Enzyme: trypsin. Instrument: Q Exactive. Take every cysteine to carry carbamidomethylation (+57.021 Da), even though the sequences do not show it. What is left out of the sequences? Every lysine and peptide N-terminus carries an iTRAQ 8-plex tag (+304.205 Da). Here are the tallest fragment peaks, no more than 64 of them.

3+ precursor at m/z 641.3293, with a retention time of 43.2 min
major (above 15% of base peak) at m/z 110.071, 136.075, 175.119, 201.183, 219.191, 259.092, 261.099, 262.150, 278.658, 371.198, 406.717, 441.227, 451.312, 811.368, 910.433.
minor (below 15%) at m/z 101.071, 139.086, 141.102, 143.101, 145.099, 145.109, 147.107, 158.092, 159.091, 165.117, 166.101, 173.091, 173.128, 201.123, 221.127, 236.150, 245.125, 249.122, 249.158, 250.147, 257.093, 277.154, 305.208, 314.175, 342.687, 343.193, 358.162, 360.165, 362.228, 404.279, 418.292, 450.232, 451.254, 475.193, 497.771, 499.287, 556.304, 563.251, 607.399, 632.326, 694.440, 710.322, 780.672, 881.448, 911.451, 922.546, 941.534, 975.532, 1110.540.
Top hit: GHGAGGASIVTFWDSR (prob. 98%)
Mods: only the fixed ones; Elemental formula: C78[13C]7H128N25[15N]O25; Precursor error: -4.6 ppm; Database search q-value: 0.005; Taxon: Ctenopharyngodon idella; Measured neutral mass: 1920.966 Da; Residues the ladder does not order: W13-D14
Fragment ions: y1 175.119, y2 262.150, y4 563.251, y5 710.322, y6 811.368, y7 910.433, y9 1110.540, b1 362.228, b2 499.287, b2^2 250.147, b3 556.304, b3^2 278.658, b4^2 314.175, b5^2 342.687, b6^2 371.198, b7^2 406.717, b8^2 450.232, y1-NH3 158.092, y2-NH3 245.125, b8-H2O 881.448, b8-H2O^2 441.227, b9-H2O^2 497.771, imm H 110.071, imm W 159.091, intact tag 305.208